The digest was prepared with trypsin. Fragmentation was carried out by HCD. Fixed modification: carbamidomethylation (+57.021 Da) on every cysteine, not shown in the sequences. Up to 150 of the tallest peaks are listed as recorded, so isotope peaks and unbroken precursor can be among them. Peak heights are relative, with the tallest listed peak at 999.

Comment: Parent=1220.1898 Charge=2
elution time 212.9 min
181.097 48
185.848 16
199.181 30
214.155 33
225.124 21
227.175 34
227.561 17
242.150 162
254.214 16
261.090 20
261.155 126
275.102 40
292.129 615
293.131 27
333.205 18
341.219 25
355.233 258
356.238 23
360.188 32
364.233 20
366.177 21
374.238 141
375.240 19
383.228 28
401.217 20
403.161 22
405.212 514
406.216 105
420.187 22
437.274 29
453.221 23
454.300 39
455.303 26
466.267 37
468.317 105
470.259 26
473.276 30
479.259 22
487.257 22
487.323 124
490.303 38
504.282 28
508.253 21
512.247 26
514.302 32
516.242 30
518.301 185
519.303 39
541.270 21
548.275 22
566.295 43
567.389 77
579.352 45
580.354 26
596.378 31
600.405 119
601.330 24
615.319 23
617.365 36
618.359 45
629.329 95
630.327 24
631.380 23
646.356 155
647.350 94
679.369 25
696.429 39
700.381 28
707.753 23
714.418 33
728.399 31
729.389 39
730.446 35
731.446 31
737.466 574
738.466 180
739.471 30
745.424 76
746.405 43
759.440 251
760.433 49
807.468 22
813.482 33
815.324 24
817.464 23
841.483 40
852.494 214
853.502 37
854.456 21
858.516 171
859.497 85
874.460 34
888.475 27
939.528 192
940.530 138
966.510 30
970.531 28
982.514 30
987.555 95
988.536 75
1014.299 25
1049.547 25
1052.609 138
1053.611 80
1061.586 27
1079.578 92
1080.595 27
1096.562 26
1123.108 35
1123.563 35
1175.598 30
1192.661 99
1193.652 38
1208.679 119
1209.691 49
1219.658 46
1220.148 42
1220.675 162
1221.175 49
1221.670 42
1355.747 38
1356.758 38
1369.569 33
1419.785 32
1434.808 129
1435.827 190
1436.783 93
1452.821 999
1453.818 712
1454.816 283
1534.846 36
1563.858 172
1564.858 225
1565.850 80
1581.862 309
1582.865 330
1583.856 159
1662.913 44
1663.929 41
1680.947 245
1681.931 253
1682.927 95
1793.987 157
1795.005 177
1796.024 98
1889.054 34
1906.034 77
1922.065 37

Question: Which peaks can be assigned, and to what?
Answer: 199.18 int(LL-28), 214.16 int(QL-28), 227.18 int(LL), 242.15 int(QL), 261.16 y2, 275.10 b2-17, 292.13 b2, 293.13 b2 isotope, 341.22 int(QLV), 355.23 int(QLL), 356.24 int(QLL) isotope, 364.23 int(HLI), 366.18 int(N[Deamidated]HL), 374.24 y3, 375.24 y3 isotope, 401.22 int(PFGV), 405.21 b3, 406.22 b3 isotope, 454.30 int(LQLV), 468.32 int(LLQL), 470.26 int(QLVE), 479.26 int(N[Deamidated]HLI), 487.32 y4, 490.30 a4, 514.30 int(PFGVI), 518.30 b4, 519.30 b4 isotope, 600.41 y5, 601.33 int(PFGVIS), 618.36 a5, 629.33 b5-17, 646.36 b5, 731.45 a6, 737.47 y6, 738.47 y6 isotope, 739.47 y6 2nd isotope, 759.44 b6, 841.48 b7-17, 852.49 y7, 853.50 y7 isotope, 858.52 b7, 939.53 y8, 940.53 y8 isotope, 970.53 b8-17, 987.56 b8, 1052.61 y9, 1053.61 y9 isotope, 1208.68 y11, 1209.69 y11 isotope, 1355.75 y12, 1356.76 y12 isotope, 1434.81 y13-18, 1452.82 y13, 1453.82 y13 isotope, 1454.82 y13 2nd isotope, 1563.86 y14-18, 1564.86 y14-17, 1565.85 y14-17 isotope, 1581.86 y14, 1582.87 y14 isotope, 1583.86 y14 2nd isotope, 1662.91 y15-18, 1663.93 y15-18 isotope, 1680.95 y15, 1793.99 y16, 1795.01 y16 isotope, 1922.07 y17

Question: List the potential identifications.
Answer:
  YQLLQLVEPFGVISN[Deamidated]HLILNK, secure, 99%

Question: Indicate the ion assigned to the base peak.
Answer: The ion y13 accounts for m/z 1452.821: the last 13 residues (PFGVISNHLILNK), charge 1+.

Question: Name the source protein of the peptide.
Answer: Matrin-3 (MATR3, P43243), residues 413 to 433.